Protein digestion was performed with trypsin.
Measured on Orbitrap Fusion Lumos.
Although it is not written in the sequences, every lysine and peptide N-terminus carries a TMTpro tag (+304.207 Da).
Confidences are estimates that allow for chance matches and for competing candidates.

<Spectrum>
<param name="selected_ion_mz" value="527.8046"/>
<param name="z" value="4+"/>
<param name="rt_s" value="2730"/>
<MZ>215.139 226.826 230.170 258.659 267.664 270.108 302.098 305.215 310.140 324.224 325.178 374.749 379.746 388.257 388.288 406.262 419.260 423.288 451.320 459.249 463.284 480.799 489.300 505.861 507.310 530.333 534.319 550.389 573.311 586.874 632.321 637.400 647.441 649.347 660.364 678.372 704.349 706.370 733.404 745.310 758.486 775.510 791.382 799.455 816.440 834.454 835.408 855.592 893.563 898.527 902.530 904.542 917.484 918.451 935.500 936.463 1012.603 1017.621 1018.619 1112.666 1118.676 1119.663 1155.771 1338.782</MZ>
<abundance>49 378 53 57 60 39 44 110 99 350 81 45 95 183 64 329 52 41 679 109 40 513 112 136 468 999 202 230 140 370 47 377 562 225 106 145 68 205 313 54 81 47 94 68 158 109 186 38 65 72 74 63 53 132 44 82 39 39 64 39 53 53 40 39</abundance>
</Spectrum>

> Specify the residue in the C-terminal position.
Residue: arginine (R).

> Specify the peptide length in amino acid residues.
Residue count: 14.

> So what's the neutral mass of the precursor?
2107.189 Da = 4 × (m/z − 1.00728).

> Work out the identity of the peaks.
y3+++ +AKR	226.826
y4 +P	775.510
y4++	388.257
y6++ +GQ	480.799
y7++ +V	530.333
y8++ +L	586.874
y9++ +T	637.400
b1 +T	406.262
b2 +Q	534.319
b3 +D	649.347
b4 +G	706.370
b5 +E	835.408
b6 +T	936.463
y4-NH3	758.486
y4-NH3++	379.746
b3-NH3	632.321
b6-H2O	918.451
a4	678.372
int. TL	215.139
int. DGE	302.098
whole tag	305.215

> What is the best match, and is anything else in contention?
{"TQDGETLVGQPAKR": "99%"}

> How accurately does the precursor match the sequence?
The m/z should be 527.8043 in theory, so the error is +0.5 ppm.